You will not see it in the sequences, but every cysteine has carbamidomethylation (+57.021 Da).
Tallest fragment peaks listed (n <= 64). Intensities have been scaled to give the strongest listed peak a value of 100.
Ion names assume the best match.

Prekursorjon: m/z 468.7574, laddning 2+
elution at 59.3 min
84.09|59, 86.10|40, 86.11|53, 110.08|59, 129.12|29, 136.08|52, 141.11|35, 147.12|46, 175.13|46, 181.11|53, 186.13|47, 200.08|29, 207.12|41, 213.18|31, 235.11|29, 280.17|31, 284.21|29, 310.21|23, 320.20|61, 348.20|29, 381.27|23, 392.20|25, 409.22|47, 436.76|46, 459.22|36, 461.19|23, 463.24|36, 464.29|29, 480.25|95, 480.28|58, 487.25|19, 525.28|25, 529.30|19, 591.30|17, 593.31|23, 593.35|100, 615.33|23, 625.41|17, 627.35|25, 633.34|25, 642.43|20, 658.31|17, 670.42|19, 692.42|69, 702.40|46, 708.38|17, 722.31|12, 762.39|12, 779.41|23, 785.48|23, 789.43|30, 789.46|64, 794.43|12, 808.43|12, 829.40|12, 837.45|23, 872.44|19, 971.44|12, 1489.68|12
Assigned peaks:
ion	m/z
y_3+ +YAR	409.22
y_4+ +A	480.25
y_5+ +L	593.35
y_6+ +V	692.42
y_7+ +P	789.46
b_7+	762.39
b_3-CH4SO+	280.17
b_5-CH4SO+	464.29
p-CH4SO++	436.76
imm. R	129.12
Plausible peptides:
1. M[Oxidation]PVLAYAR, very strong
Elemental formula: C42H69N11O11S | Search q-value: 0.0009

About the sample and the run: The sample: organism: Helicobacter pylori. The digest was prepared with trypsin.